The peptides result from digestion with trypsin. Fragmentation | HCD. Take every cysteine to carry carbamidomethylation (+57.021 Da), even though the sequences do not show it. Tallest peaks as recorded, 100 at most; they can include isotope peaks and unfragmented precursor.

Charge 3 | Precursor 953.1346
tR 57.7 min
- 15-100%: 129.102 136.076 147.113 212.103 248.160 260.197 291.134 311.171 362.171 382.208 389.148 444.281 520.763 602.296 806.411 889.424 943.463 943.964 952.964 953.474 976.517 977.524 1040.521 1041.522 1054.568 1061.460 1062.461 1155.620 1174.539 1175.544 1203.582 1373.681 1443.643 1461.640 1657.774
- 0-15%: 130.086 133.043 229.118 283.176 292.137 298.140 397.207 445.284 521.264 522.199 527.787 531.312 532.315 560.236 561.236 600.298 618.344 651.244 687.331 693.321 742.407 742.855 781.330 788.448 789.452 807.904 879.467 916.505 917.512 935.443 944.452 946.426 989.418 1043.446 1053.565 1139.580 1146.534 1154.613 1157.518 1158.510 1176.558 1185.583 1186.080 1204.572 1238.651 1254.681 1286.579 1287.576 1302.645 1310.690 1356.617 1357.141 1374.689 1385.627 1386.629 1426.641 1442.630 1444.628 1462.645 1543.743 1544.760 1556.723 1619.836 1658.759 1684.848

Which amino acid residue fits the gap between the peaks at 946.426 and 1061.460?
The two peaks differ by 115.034; this matches aspartate (D), residue mass 115.027.

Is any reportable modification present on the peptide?
Yes. Present: oxidation on M21.

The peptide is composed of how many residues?
Its length is 25 residues.

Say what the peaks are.
147.113,y1
260.197,y2
806.411,y7
943.463,y8
1040.521,y9
520.763,y9++
1203.582,y10
602.296,y10++
1302.645,y11
1373.681,y12
1185.583,y21++
229.118,b2
389.148,b3
946.426,b8
1061.460,b9
1174.539,b10
1385.627,b12
693.321,b12++
742.855,b13++
129.102,y1-H2O
130.086,y1-NH3
742.407,y7-CH4SO
879.467,y8-CH4SO
976.517,y9-CH4SO
1139.580,y10-CH4SO
1238.651,y11-CH4SO
1043.446,b9-H2O
1157.518,b10-NH3
311.171,internal-PNV
382.208,internal-PNVA
133.043,C(cam) immonium
136.076,Y immonium
521.264,y9++ isotope
977.524,y9-CH4SO isotope
1041.522,y9 isotope
1062.461,b9 isotope
1175.544,b10 isotope
1186.080,y21++ isotope
1374.689,y12 isotope
1386.629,b12 isotope

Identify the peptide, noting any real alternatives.
  IDCVSKNEDIPNVAVYPHNGM[+15.9949]IDLK | 99%

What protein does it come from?
Sodium/potassium-transporting ATPase subunit beta-3 (ATP1B3, P54709), residues 189 to 213.

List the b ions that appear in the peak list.
b2, b3, b8, b9, b10, b12 and b13.